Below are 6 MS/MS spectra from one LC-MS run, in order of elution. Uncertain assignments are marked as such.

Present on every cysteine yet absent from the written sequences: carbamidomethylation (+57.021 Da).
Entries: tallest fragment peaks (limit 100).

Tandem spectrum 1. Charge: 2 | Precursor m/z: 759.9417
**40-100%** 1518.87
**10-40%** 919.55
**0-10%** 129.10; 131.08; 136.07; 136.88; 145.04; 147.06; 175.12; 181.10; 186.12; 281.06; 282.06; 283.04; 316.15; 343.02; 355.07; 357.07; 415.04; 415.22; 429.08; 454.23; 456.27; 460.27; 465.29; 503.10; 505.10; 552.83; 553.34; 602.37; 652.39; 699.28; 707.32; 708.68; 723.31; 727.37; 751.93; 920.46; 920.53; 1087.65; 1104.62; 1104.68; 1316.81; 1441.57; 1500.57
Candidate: SDIVGKPVAHLLNR
Confidence: 0.90
Formula: C67H115N21O19
Calculated monoisotopic mass: 1517.8678 Da
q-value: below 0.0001
Precursor neutral mass: 1517.869 Da
Ion assignments:
1518.87 prec
919.55 y8
316.15 b3
415.22 b4
552.83 y10++
1316.81 y12
454.23 b5-H2O
460.27 y8++
602.37 y11++
652.39 y5
1087.65 y10-NH3

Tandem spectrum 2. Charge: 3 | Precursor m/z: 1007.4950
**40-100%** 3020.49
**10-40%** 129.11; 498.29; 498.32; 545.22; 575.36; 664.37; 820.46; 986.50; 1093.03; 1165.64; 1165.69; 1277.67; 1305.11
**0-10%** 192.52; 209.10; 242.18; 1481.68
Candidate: VALKYDM[Oxidation]IDYQDASNVDDKGVQFTIR
Confidence: 0.60
Precursor neutral mass: 3019.463 Da
Ion assignments:
575.36 b5
664.37 y5
820.46 y7
1277.67 y11
1305.11 y22++

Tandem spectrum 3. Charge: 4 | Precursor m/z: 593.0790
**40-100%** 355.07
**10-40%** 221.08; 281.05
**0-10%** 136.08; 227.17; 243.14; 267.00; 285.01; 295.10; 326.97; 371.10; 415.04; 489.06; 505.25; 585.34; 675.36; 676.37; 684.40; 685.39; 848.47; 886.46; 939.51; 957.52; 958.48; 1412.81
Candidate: RSDLIVVSSLVDKAPNLGGICR
Confidence: 0.90
Formula: C101H177N31O32S
Calculated monoisotopic mass: 2368.2897 Da
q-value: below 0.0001
Precursor neutral mass: 2368.287 Da
Ion assignments:
684.40 b6
585.34 b5
957.52 b9
886.46 y8
505.25 y4
675.36 y6
939.51 b9-H2O
1412.81 b13

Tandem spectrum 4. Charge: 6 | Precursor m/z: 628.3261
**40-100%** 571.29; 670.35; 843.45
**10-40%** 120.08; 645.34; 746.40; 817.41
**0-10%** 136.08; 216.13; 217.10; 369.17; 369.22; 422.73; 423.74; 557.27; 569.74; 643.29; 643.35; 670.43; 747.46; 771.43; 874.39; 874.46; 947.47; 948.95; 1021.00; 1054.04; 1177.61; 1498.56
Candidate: REGIDVFNLDKPIFEGSGTMKDPYLVPTYIGHR
Confidence: 0.60
Precursor neutral mass: 3763.913 Da
Ion assignments:
843.45 y7
571.29 b5
670.35 b6
120.08 Imm-F
746.40 y6
817.41 b7
645.34 y5

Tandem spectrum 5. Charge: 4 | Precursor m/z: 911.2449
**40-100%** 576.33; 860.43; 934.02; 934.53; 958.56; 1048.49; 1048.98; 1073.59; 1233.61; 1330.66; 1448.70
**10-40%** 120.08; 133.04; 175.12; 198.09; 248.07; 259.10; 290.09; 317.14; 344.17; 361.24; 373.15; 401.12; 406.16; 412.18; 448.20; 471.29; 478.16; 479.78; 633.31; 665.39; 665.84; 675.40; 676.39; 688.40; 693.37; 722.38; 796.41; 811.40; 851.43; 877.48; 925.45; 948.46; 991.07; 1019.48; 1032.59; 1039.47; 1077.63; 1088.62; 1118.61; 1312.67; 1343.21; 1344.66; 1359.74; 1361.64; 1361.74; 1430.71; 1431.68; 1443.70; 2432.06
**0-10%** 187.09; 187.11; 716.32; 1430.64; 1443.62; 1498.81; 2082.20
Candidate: NKDVVHPLTPLLNGPTGIITISQCDPSVVSQTLK
Confidence: 0.90
Formula: C160H269N43O51S
Calculated monoisotopic mass: 3640.9498 Da
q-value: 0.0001
Precursor neutral mass: 3640.950 Da
Ion assignments:
958.56 y9
1073.59 y10
1233.61 y11
1448.70 y13
576.33 y5
934.02 b18++
1344.66 y12-NH3
361.24 y3
1431.68 y13-NH3
479.78 y9++
675.40 y6
693.37 b6
877.48 b17++
1032.59 b20-NH3++
1088.62 b21-H2O++
1430.71 y13-H2O
133.04 Imm-C(cam)
317.14 int. SQT
471.29 y4-H2O
1361.74 y26-NH3++
1498.81 b14

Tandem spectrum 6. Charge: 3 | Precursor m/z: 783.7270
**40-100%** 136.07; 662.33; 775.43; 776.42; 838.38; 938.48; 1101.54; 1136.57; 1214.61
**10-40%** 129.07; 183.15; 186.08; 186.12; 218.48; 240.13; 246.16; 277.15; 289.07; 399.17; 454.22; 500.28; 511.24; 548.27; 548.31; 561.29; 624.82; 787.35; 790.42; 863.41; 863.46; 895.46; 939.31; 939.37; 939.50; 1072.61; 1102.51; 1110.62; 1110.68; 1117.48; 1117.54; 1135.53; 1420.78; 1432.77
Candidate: SPDVFYQLGQLYYLTGDLEK
Confidence: 0.90
Formula: C110H161N23O34
Calculated monoisotopic mass: 2348.1576 Da
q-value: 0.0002
Precursor neutral mass: 2348.159 Da
Ion assignments:
938.48 y8
775.43 y7
662.33 y6
136.07 Imm-Y
1214.61 y10
1101.54 y9
1135.53 b10
561.29 y5
1117.54 b10-H2O
186.12 y3-H2O++
277.15 int. LY

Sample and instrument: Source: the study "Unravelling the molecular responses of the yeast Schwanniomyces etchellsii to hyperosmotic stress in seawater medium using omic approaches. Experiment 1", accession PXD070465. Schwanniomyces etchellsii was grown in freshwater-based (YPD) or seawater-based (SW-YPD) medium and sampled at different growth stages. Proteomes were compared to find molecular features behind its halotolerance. The sample: organism: Schwanniomyces etchellsii; strain: CECT 11406; material: yeast cells. Protein cleavage by trypsin. Source instrument: TripleTOF 6600+.